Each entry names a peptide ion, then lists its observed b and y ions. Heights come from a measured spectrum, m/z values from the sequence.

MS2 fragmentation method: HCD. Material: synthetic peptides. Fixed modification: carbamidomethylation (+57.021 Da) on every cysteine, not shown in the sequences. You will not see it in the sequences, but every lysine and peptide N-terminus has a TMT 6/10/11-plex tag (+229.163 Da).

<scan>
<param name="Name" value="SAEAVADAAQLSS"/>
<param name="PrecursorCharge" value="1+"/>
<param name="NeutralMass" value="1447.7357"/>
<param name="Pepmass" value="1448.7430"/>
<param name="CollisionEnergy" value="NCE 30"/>
<peak_mz>873.452 687.387 588.319 944.489 1015.526 1143.584 517.282 758.425 1256.668 388.239 317.202 1343.700</peak_mz>
<intensity>100 64 56 47 42 41 34 33 16 9 7 5</intensity>
<assignment>"b7" "b5" "b4" "b8" "b9" "b10" "b3" "b6" "b11" "b2" "b1" "b12"</assignment>
</scan>

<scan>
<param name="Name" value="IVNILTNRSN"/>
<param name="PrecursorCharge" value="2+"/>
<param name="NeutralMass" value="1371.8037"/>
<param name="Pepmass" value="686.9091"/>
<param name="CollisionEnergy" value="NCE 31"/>
<peak_mz>1030.564 343.254 577.366 669.450 782.534 931.496 620.882 556.366 442.323 704.369 883.581 817.453 591.284 997.624 220.093 133.061 490.237 376.194</peak_mz>
<intensity>100 75 66 59 55 54 51 39 37 31 23 17 13 9 8 5 5 4</intensity>
<assignment>"y9" "b1" "b8^2+" "b4" "b5" "y8" "b9^2+" "b3" "b2" "y6" "b6" "y7" "y5" "b7" "y2" "y1" "y4" "y3"</assignment>
</scan>

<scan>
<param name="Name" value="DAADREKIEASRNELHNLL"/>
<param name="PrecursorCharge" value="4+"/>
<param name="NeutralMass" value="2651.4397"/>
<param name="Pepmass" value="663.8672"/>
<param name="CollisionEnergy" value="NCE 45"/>
<peak_mz>345.197 602.298 504.783 682.032 416.234 487.271 132.102 719.727 496.288 379.703 639.018 245.186 743.917 601.004 765.413 548.970 779.435 887.442 453.266 519.959 622.854 415.572 589.342</peak_mz>
<intensity>100 65 44 33 30 29 21 18 17 16 12 11 11 9 7 5 5 5 4 4 4 3 3</intensity>
<assignment>"b1" "b4" "y8^2+" "b14^3+" "b2" "b3" "y1" "b15^3+" "y4" "b5^2+" "b13^3+" "y2" "b9^2+" "b12^3+" "b16^3+" "b11^3+" "b10^2+" "b6" "b8^3+" "b10^3+" "b7^2+" "b7^3+" "y13^3+"</assignment>
</scan>

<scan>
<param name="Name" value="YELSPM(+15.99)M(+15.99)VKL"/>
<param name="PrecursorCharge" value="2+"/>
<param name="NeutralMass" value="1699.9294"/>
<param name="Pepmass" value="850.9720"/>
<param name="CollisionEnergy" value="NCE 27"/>
<peak_mz>722.392 785.425 522.276 635.360 979.552 1066.584 393.234 489.360 1179.668 1308.710 1212.584 490.280 588.428 735.464</peak_mz>
<intensity>100 94 59 59 49 35 33 26 23 11 8 7 7 7</intensity>
<assignment>"b4" "b9^2+" "b2" "b3" "y6" "y7" "b1" "y2" "y8" "y9" "b8" "y6^2+" "y3" "y4"</assignment>
</scan>

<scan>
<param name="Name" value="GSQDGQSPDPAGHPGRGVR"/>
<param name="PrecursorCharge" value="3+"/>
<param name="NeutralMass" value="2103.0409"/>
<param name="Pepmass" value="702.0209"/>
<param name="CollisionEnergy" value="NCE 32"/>
<peak_mz>502.282 1101.501 617.309 175.119 802.389 889.421 641.384 1003.554 674.331 744.377 321.196 331.209 374.224 418.236 287.192 389.725 453.754 835.465 1326.612</peak_mz>
<intensity>100 32 18 13 11 9 7 7 6 6 3 3 3 3 2 2 2 1 1</intensity>
<assignment>"b3" "b9" "b4" "y1" "b6" "b7" "y6" "y10" "b5" "y15^2+" "y6^2+" "y3" "b2" "y8^2+" "b1" "y7^2+" "y9^2+" "y8" "b12"</assignment>
</scan>

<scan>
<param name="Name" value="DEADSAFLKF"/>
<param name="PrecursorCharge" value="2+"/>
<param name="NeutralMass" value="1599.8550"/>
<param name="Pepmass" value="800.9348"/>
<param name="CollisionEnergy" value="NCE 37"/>
<peak_mz>660.304 965.441 818.373 523.344 941.566 345.197 1078.525 747.336 474.240 718.395 636.428 783.497 545.277 854.534 1127.630 1256.672 1056.593</peak_mz>
<intensity>100 67 66 48 48 40 40 39 38 37 31 27 19 14 14 13 12</intensity>
<assignment>"b4" "b7" "b6" "y2" "y6" "b1" "b8" "b5" "b2" "b9^2+" "y3" "y4" "b3" "y5" "y8" "y9" "y7"</assignment>
</scan>

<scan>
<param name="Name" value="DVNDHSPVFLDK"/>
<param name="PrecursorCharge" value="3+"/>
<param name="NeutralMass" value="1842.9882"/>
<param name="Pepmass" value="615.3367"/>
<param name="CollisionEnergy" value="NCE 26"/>
<peak_mz>449.217 947.576 474.292 751.455 547.277 897.426 405.701 491.303 604.387 620.812 673.335 376.276 810.394 517.808 677.354 497.743 850.524 734.867 1034.608 345.197 586.337 376.231 558.308</peak_mz>
<intensity>100 56 55 50 45 38 33 31 31 24 21 17 17 11 10 9 8 7 7 3 3 1 1</intensity>
<assignment>"b6^2+" "y6" "y6^2+" "y4" "b8^2+" "b6" "b5^2+" "y2" "y3" "b9^2+" "b4" "y1" "b5" "y7^2+" "b10^2+" "b7^2+" "y5" "b11^2+" "y7" "b1" "y8^2+" "y4^2+" "b3"</assignment>
</scan>

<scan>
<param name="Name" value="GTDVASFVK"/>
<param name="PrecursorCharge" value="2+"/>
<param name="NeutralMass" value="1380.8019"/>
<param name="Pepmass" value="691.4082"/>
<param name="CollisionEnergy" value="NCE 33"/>
<peak_mz>503.266 376.276 879.550 602.335 673.372 709.445 780.482 475.344 907.472 760.404 1006.541 622.413 287.192 388.239 994.577 1095.625</peak_mz>
<intensity>100 56 39 26 26 26 25 22 18 16 16 15 9 9 6 4</intensity>
<assignment>"b3" "y1" "y6" "b4" "b5" "y4" "y5" "y2" "b7" "b6" "b8" "y3" "b1" "b2" "y7" "y8"</assignment>
</scan>

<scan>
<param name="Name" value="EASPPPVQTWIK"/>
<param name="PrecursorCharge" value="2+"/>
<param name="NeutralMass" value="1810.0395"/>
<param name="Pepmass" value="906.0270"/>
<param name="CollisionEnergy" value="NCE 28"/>
<peak_mz>517.282 647.890 1294.772 376.276 430.250 359.213 1197.719 489.360 675.439 776.487 1100.667 599.363 904.545 1381.804 907.509 1452.841 1435.778 1035.567 1136.615 691.406 614.335 1322.694 550.837</peak_mz>
<intensity>100 89 64 32 27 22 21 12 11 11 11 10 10 10 9 9 8 6 6 5 4 4 3</intensity>
<assignment>"b3" "y9^2+" "y9" "y1" "b2" "b1" "y8" "y2" "y3" "y4" "y7" "y8^2+" "y5" "y10" "b7" "y11" "b11" "b8" "b9" "y10^2+" "b4" "b10" "y7^2+"</assignment>
</scan>

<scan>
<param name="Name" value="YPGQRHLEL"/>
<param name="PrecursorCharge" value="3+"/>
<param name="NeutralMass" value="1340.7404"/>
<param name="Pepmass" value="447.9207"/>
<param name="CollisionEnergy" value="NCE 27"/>
<peak_mz>484.767 541.309 605.830 416.237 132.102 393.234 261.145 475.264 547.308 667.389 374.229 831.467</peak_mz>
<intensity>100 56 51 15 13 9 3 2 2 2 1 1</intensity>
<assignment>"b6^2+" "b7^2+" "b8^2+" "b5^2+" "y1" "b1" "y2" "y8^2+" "b3" "y5" "y3" "b5"</assignment>
</scan>